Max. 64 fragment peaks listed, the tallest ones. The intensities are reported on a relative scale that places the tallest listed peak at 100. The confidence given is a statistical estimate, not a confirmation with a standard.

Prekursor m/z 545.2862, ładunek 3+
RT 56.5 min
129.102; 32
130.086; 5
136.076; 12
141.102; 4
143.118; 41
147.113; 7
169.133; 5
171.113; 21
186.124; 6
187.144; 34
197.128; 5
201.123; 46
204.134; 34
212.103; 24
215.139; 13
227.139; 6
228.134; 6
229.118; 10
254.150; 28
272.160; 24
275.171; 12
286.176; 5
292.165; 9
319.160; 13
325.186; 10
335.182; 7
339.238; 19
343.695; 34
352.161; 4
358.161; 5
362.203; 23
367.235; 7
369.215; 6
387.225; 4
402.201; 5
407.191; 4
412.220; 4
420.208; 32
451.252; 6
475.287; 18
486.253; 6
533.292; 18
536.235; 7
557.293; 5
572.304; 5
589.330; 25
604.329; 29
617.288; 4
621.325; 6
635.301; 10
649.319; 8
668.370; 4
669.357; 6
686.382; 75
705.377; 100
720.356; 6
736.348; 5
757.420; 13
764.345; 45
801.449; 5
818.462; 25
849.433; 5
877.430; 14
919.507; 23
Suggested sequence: DIYKDEIAPNLSAGK, probability 99%
Mods: none; Molecular formula: C72H116N18O25; Calculated mass: 1632.8359 Da; Mass error: +0.5 ppm; Intensity explained: 47%; Backbone bonds with an ion: 11 of 14; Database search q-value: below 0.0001; Residues the ladder does not order: D1-I2, Y3-D5
Peak annotations: 129.102 [y1-H2O+], 130.086 [y1-NH3+], 136.076 [imm. Y], 147.113 [y1+], 186.124 [y2-H2O+], 201.123 [a2+], 204.134 [y2+], 229.118 [b2+], 275.171 [y3+], 325.186 [PNL internal], 335.182 [y7-NH3++], 343.695 [y7++], 358.161 [DEI internal], 362.203 [y4+], 407.191 [YKD internal], 412.220 [PNLS internal], 475.287 [y5+], 486.253 [KDEI internal], 536.235 [YKDE internal], 572.304 [y6-NH3+], 589.330 [y6+], 617.288 [b5-H2O+], 635.301 [b5+], 668.370 [y7-H2O+], 669.357 [y7-NH3+], 686.382 [y7+], 736.348 [a6+], 757.420 [y8+], 764.345 [b6+], 849.433 [a7+], 877.430 [b7+]
Further peaks fit a co-eluting peptide: GLTITAITDGK (2+, m/z 545.31): 171.113 [b2+], 272.160 [b3+], 319.160 [y3+], 420.208 [y4+], 533.292 [y5+], 604.329 [y6+], 705.377 [y7+], 818.462 [y8+], 919.507 [y9+]

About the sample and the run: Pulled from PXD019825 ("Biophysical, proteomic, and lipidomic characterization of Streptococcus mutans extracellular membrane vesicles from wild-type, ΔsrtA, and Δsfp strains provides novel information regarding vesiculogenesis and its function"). Organism(s): Streptococcus mutans serotype C. Sample details: material: cytoplasmic membrane; medium: Terleckyj defined medium; genotype: sfp deletion. Enzyme used for proteolysis: trypsin. The spectra were recorded on Q Exactive HF.